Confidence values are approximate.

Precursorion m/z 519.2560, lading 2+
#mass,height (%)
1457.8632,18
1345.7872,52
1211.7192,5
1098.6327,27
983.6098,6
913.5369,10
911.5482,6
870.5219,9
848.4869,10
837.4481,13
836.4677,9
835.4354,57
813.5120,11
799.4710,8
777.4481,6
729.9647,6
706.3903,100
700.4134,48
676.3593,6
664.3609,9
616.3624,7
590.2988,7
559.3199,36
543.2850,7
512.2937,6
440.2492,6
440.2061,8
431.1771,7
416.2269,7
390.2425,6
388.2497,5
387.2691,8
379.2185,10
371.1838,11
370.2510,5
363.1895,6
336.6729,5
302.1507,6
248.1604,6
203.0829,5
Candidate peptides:
* AMEFGDVLR: 0.98
Modified residues: none | Chemical formula: C45H72N12O14S | Monoisotopic mass: 1036.5012 Da | Precursor error: -3.6 ppm | Share of listed intensity explained: 36% | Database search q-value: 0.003 | Observed mass: 1036.497 Da | Stretches of unproven order: A1-M2, G5-D6, V7-R9
Marked peaks: 387.2691 -> y3, 559.3199 -> y5, 706.3903 -> y6, 835.4354 -> y7, 203.0829 -> b2, 370.2510 -> y3-NH3

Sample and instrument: The specimen is from Mus musculus. Recorded for this sample: material: sperm from caudal epididymis; time: 8 weeks old; multiplexed genotypes: Tmem232 knockout and wild type. The digest was prepared with trypsin. MS instrument: timsTOF Pro. Fragment m/z values are singly charged equivalents where a charge could be assigned, and as recorded otherwise.